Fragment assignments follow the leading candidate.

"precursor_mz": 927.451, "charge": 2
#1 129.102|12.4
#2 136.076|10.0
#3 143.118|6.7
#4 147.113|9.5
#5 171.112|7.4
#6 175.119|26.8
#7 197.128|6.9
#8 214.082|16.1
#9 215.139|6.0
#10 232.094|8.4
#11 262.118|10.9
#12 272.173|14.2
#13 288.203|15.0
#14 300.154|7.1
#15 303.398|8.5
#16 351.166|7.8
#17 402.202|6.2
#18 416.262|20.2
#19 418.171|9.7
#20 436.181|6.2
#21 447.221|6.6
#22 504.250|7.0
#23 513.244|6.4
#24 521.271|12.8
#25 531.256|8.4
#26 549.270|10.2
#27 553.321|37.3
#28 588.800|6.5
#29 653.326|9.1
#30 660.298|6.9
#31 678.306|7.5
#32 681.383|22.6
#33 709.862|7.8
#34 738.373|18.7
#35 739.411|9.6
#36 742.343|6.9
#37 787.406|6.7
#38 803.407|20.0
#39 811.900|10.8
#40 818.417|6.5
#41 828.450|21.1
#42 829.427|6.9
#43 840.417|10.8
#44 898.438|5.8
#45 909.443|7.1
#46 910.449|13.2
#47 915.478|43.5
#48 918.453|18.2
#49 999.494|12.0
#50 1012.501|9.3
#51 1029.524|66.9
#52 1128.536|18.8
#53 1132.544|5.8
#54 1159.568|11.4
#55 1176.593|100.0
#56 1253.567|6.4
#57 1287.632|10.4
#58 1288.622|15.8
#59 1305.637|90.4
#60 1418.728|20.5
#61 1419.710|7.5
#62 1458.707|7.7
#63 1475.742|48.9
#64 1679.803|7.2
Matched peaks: 1176.593 [y9+], 1305.637 [y10+], 1029.524 [y8+], 1475.742 [y12+], 915.478 [y7+], 553.321 [y4+], 175.119 [y1+], 681.383 [y5+], 828.450 [y6+], 1418.728 [y11+], 416.262 [y3+], 803.407 [y13-NH3++], 738.373 [y12++], 918.453 [prec-H2O++], 214.082 [b3-H2O+], 1288.622 [y10-NH3+], 288.203 [y2+], 521.271 [a6+], 1159.568 [y9-NH3+], 262.118 [internal FN], 811.900 [y13++], 840.417 [y14++], 1287.632 [y10-H2O+], 549.270 [b6+], 418.171 [b5-H2O+], 1012.501 [y8-NH3+], 653.326 [y10++], 531.256 [b6-H2O+], 232.094 [b3+], 709.862 [y11++], 1458.707 [y12-NH3+], 678.306 [b7+], 171.112 [internal GL], 1679.803 [b15+], 300.154 [internal GLE], 660.298 [b7-H2O+], 143.118 [internal GL-CO], 447.221 [internal FGLE], 588.800 [y9++], 436.181 [b5+]
Likeliest peptide: SSGFGLEFNSFQHQLR
ID confidence: near certain, 99%
Monoisotopic mass: 1852.8856 Da
Matched intensity: 79%
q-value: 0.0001
Residues whose order the peaks leave open: none

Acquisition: The biological source of the sample is Homo sapiens. The digest was prepared with trypsin. The mass spectrometer used was Q Exactive HF, with HCD as the fragmentation method.